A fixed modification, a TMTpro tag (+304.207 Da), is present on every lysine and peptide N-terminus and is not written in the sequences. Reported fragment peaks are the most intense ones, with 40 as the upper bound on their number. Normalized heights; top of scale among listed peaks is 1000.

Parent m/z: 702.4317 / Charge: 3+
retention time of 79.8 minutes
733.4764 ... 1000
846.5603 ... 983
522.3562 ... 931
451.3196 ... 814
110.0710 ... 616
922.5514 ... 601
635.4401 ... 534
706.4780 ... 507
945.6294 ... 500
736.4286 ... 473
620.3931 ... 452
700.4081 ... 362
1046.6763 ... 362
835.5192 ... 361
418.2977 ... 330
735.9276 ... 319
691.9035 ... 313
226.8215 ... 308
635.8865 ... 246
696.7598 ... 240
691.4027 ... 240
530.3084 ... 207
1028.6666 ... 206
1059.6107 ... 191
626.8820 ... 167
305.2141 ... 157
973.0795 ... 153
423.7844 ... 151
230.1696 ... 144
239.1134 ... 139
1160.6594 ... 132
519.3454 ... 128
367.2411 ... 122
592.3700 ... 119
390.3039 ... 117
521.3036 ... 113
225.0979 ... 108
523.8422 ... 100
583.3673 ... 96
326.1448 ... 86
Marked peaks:
m/z 451.3196: y_1
m/z 522.3562: y_2
m/z 635.4401: y_3
m/z 706.4780: y_4
m/z 835.5192: y_5
m/z 922.5514: y_6
m/z 1059.6107: y_7
m/z 530.3084: y_7(2+)
m/z 1160.6594: y_8
m/z 418.2977: b_1
m/z 519.3454: b_2
m/z 620.3931: b_3
m/z 733.4764: b_4
m/z 846.5603: b_5
m/z 945.6294: b_6
m/z 1046.6763: b_7
m/z 592.3700: b_8(2+)
m/z 635.8865: b_9(2+)
m/z 700.4081: b_10(2+)
m/z 735.9276: b_11(2+)
m/z 521.3036: y_7-H2O(2+)
m/z 1028.6666: b_7-H2O
m/z 583.3673: b_8-H2O(2+)
m/z 626.8820: b_9-H2O(2+)
m/z 691.4027: b_10-H2O(2+)
m/z 390.3039: a_1
m/z 696.7598: p-NH3(3+)
m/z 225.0979: internal-HS
m/z 239.1134: internal-TH
m/z 326.1448: internal-THS
m/z 110.0710: H immonium
m/z 305.2141: intact tag
m/z 691.9035: b_10-H2O(2+) M+1
m/z 736.4286: b_11(2+) M+1
Best match: ITTLLVTHSEALAK
How sure: likely
Alternative assignments: ITTILVTHSEALAK - unlikely
I/L variants: identical fragment masses.
Precursor neutral mass: 2104.273 Da

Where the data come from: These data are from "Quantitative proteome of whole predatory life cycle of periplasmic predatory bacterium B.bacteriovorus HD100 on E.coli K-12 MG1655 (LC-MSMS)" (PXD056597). Origin (species): Bdellovibrio bacteriovorus HD100. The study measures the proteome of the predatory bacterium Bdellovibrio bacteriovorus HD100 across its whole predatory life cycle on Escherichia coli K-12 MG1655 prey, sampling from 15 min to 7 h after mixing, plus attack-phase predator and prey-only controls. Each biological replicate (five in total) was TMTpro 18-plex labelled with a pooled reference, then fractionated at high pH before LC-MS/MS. Proteolysis: trypsin. Analysis was carried out on Orbitrap Fusion Lumos.